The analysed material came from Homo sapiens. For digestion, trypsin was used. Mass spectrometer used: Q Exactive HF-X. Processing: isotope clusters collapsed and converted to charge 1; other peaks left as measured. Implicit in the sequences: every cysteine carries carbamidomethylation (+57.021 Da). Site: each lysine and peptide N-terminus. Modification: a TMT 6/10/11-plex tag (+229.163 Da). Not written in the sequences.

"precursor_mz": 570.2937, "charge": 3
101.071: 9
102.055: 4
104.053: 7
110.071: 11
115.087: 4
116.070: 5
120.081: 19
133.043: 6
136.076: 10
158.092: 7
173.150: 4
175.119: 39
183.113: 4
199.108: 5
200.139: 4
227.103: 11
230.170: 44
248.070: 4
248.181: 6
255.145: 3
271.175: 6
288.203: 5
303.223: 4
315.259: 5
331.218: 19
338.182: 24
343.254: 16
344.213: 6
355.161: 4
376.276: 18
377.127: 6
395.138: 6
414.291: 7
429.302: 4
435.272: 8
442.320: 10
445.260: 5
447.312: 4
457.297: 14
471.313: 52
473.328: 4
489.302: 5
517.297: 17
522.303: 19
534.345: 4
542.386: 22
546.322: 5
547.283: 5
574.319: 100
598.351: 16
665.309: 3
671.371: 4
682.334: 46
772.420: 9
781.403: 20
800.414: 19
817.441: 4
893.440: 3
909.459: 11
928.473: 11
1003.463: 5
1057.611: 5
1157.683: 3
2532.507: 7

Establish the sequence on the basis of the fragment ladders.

A precursor at m/z 570.2937 with charge 3+ means a neutral mass of 1707.859 Da.

In the y series, reading runs from the C-terminus and begins at water plus a proton (19.018):
y1 175.119: +156.101 = R
y2 288.203: +113.084 = L/I
y3 435.272: +147.069 = F
y4 522.303: +87.031 = S
y5 682.334: +160.031 = C(+57.02)
y6 781.403: +99.069 = V
y7 909.459: +128.056 = Q
Step from the final y ion to the whole peptide (MH+): 799.41 = a gap, not read here

Beginning at a proton (1.007), read the b ions from the N-terminus:
b1 331.218: +330.211 = T with the terminal +229.16
b2 517.297: +186.079 = W
b3 574.319: +57.022 = G
b4 671.371: +97.052 = P
b5 800.414: +129.043 = E
b6 928.473: +128.059 = Q

The matching peptide is TWGPEQVCSFLR; 1707.861 Da is its calculated mass. Caveat: nothing in these steps tells L from I.

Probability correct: 99%
Fragment annotation: 101.071 -> immonium Q, 102.055 -> immonium E, 120.081 -> immonium F, 133.043 -> immonium C(cam), 158.092 -> y1-NH3, 175.119 -> y1, 199.108 -> PE-CO internal, 227.103 -> PE internal, 230.170 -> whole tag, 248.070 -> CS internal, 271.175 -> y2-NH3, 288.203 -> y2, 303.223 -> a1, 331.218 -> b1, 355.161 -> PEQ internal, 377.127 -> CSF-H2O internal, 395.138 -> CSF internal, 435.272 -> y3, 489.302 -> a2, 517.297 -> b2, 522.303 -> y4, 546.322 -> a3, 574.319 -> b3, 665.309 -> y5-NH3, 671.371 -> b4, 682.334 -> y5, 772.420 -> a5, 781.403 -> y6, 800.414 -> b5, 909.459 -> y7, 928.473 -> b6